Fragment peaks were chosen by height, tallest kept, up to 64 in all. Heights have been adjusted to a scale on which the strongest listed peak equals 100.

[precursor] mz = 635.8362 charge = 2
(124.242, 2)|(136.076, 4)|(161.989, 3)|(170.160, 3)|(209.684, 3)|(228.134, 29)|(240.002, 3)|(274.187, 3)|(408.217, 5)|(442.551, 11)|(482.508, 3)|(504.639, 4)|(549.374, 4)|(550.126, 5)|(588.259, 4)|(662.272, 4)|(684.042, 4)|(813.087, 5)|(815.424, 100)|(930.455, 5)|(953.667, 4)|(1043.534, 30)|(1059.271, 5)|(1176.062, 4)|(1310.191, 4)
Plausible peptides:
1. VQLDPTVDEVR	0.90
Monoisotopic mass: 1269.6565 Da
Cleavages seen: 4 of 10
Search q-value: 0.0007
Neutral mass: 1269.658 Da
Residues the ladder does not order: V1-Q2, P5-E9, V10-R11
Ions assigned: y2 +VR at 274.187, y7 at 815.424, y7++ at 408.217, y8 +D at 930.455, y9 +L at 1043.534, b2 +VQ at 228.134

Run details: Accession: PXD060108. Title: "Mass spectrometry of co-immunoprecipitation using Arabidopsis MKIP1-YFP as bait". The sample comes from Arabidopsis thaliana. The sample: strain: Col-0; extract: anti-YFP co-immunoprecipitate. Proteins were cut into peptides with trypsin. These spectra were measured on Q Exactive. The peak lists were processed by MaxQuant, which moves fragments of known charge to their 1+ m/z.